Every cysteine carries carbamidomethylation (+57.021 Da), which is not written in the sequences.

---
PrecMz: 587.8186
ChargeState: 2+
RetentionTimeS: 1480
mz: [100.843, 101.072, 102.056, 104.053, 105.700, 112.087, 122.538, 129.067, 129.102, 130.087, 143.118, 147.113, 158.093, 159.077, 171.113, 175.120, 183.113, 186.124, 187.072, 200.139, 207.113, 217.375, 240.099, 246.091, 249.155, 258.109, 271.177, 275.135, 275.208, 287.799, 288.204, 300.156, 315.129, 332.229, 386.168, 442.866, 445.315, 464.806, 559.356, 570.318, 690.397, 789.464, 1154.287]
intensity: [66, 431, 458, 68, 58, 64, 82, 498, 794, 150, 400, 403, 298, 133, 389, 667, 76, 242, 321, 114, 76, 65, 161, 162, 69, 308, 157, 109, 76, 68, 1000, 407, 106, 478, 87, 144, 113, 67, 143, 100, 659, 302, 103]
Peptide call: AGEQVMNIGKK, 0.99
Modifications: none | Theoretical neutral mass: 1173.6176 Da | Precursor mass error: +4.3 ppm | Explained intensity: 49% | Backbone bonds with an ion: 9 of 10 | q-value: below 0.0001 | Measured neutral mass: 1173.623 Da
Peak assignments:
| m/z | ion |
|---|---|
| 101.072 | a2 |
| 102.056 | imm(E) |
| 104.053 | imm(M) |
| 129.067 | b2 |
| 129.102 | y1-18 |
| 130.087 | y1-17 |
| 147.113 | y1 |
| 240.099 | b3-18 |
| 258.109 | b3 |
| 275.208 | y2 |
| 315.129 | internal GEQ |
| 332.229 | y3 |
| 386.168 | b4 |
| 445.315 | y4 |
| 559.356 | y5 |
| 690.397 | y6 |
| 789.464 | y7 |

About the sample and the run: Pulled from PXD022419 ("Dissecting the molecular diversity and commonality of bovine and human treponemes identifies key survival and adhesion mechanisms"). Experimental condition: material: cell pellet. Enzyme: trypsin. Acquisition was done on Q Exactive.